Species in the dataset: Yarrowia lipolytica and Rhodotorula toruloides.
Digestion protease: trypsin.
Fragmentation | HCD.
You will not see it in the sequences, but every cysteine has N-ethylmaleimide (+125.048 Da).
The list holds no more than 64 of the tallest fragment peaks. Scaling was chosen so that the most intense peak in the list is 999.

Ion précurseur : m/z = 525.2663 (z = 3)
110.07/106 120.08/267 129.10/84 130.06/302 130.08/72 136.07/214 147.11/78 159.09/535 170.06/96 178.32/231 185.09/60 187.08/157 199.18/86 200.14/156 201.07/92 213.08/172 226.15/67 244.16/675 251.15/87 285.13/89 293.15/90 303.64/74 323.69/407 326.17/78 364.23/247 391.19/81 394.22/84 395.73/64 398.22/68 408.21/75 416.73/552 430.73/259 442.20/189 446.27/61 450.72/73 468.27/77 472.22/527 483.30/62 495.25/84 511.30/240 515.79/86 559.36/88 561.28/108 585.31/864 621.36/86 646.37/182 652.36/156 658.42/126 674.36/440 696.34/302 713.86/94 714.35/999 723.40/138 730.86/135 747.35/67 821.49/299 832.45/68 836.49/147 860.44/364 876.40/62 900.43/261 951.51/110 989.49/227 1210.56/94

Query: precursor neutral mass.
Multiplying (m/z − 1.00728) by 3 gives a neutral mass of 1572.777 Da.

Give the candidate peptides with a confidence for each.
LLHFYWEICPK
Posterior probability: 0.99

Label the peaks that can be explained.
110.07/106 [H immonium] 120.08/267 [F immonium] 129.10/84 [y(1)-H2O+] 130.06/302 [unassigned] 130.08/72 [y(1)-NH3+] 136.07/214 [Y immonium] 147.11/78 [y(1)+] 159.09/535 [W immonium] 170.06/96 [unassigned] 178.32/231 [unassigned] 185.09/60 [unassigned] 187.08/157 [unassigned] 199.18/86 [a(2)+] 200.14/156 [unassigned] 201.07/92 [unassigned] 213.08/172 [unassigned] 226.15/67 [y(2)-H2O+] 244.16/675 [y(2)+] 251.15/87 [internal-LH] 285.13/89 [internal-HF] 293.15/90 [y(4)++] 303.64/74 [unassigned] 323.69/407 [unassigned] 326.17/78 [unassigned] 364.23/247 [b(3)+] 391.19/81 [unassigned] 394.22/84 [unassigned] 395.73/64 [unassigned] 398.22/68 [internal-LHF] 408.21/75 [unassigned] 416.73/552 [unassigned] 430.73/259 [b(6)++] 442.20/189 [y(6)-NH3++] 446.27/61 [unassigned] 450.72/73 [y(6)++] 468.27/77 [unassigned] 472.22/527 [y(3)+] 483.30/62 [a(4)+] 495.25/84 [b(7)++] 511.30/240 [b(4)+] 515.79/86 [unassigned] 559.36/88 [unassigned] 561.28/108 [internal-LHFY] 585.31/864 [y(4)+] 621.36/86 [unassigned] 646.37/182 [a(5)+] 652.36/156 [unassigned] 658.42/126 [unassigned] 674.36/440 [b(5)+] 696.34/302 [y(5)-H2O+] 713.86/94 [unassigned] 714.35/999 [y(5)+] 723.40/138 [unassigned] 730.86/135 [y(10)++] 747.35/67 [unassigned] 821.49/299 [unassigned] 832.45/68 [a(6)+] 836.49/147 [unassigned] 860.44/364 [b(6)+] 876.40/62 [unassigned] 900.43/261 [y(6)+] 951.51/110 [unassigned] 989.49/227 [b(7)+] 1210.56/94 [y(8)+]

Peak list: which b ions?
b3, b4, b5, b6 and b7.